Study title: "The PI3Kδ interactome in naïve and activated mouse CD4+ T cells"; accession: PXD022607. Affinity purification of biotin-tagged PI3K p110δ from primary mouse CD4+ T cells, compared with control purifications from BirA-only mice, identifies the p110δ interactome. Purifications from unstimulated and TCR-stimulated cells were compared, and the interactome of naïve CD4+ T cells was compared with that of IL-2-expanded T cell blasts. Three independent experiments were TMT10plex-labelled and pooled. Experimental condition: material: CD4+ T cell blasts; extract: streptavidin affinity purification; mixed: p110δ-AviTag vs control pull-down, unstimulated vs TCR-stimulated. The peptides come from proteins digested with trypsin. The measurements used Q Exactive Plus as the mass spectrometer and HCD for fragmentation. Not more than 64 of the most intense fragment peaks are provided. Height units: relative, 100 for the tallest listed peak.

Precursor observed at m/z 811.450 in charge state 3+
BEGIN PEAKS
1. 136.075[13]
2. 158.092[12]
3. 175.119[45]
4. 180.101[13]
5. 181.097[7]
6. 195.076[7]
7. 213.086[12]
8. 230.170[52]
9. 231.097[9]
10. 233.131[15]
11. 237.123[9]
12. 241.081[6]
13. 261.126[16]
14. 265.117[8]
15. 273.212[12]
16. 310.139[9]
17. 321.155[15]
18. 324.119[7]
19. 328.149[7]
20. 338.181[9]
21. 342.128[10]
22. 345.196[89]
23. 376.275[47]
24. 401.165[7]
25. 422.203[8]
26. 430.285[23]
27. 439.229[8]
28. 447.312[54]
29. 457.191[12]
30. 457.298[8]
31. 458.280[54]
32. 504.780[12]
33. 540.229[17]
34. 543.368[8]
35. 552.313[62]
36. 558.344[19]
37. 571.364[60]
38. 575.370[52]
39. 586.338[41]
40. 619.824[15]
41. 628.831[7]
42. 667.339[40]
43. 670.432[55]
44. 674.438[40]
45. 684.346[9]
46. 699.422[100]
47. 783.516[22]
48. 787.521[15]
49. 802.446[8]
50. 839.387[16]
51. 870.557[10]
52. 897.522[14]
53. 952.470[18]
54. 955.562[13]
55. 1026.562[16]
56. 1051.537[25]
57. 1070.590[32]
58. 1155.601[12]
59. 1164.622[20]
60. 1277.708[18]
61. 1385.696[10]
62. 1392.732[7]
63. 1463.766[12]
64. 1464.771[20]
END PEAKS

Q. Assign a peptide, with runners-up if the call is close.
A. [TMT6plex]-INELPTEETEIM[Oxidation]IVQAK[TMT6plex]
Estimated probability: 0.99

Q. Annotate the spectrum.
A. {"intact tag": 230.170, "internal-PTE-H2O": 310.139, "internal-PTE": 328.149, "y1": 376.275, "y2-NH3": 430.285, "y2": 447.312, "internal-PTEE": 457.191, "b2": 457.298, "a3": 558.344, "y3": 575.370, "b3": 586.338, "y4": 674.438, "b4": 699.422, "y5": 787.521, "y6-CH4SO": 870.557, "b6": 897.522, "b7": 1026.562, "b8": 1155.601, "b10": 1385.696}

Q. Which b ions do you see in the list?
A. b2, b3, b4, b6, b7, b8 and b10.

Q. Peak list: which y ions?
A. y1, y2, y3, y4 and y5.

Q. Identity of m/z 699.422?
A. The signal at m/z 699.422 corresponds to b4, namely the first 4 residues (INEL), charge 1+.

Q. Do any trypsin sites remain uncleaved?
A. None were missed.